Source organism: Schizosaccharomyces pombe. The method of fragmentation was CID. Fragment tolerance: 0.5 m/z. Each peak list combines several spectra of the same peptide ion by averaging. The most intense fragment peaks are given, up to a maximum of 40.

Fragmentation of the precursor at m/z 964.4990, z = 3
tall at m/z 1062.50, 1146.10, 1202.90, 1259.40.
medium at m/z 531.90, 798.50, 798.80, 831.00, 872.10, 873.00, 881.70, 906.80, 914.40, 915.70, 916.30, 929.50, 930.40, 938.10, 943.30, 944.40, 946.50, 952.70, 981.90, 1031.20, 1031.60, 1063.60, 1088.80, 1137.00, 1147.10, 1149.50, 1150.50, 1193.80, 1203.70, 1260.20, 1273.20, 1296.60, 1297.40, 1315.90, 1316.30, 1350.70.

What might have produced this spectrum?
* FNILLDDVSLTHVQFSPEFTAAVEAK | 0.99

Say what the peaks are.
y(10)++ at 531.90 | b(14)++ at 798.80 | y(15)++ at 831.00 | b(15)++ at 872.10 | y(16)++ at 881.70 | b(16)++ or y(25)+++ at 915.70 | y(17)++ at 938.10 | y(18)++ at 981.90 | y(19)++ at 1031.20 | y(10) at 1062.50 | y(10) isotope at 1063.60 | y(20)++ at 1088.80 | y(21)++ at 1146.10 | y(11) at 1149.50 | y(11) isotope at 1150.50 | y(22)++ at 1202.90 | y(23)++ at 1259.40 | b(23)++ at 1273.20 | y(12) at 1296.60 | y(12) isotope at 1297.40 | y(24)++ at 1315.90 | b(12)-H2O at 1350.70

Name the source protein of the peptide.
Prohibitin-2 (phb2, O94550), residues 179 to 204.

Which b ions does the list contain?
b14, b15 and b23.

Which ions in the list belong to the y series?
y10, y11, y12, y15, y16, y17, y18, y19, y20, y21, y22, y23 and y24.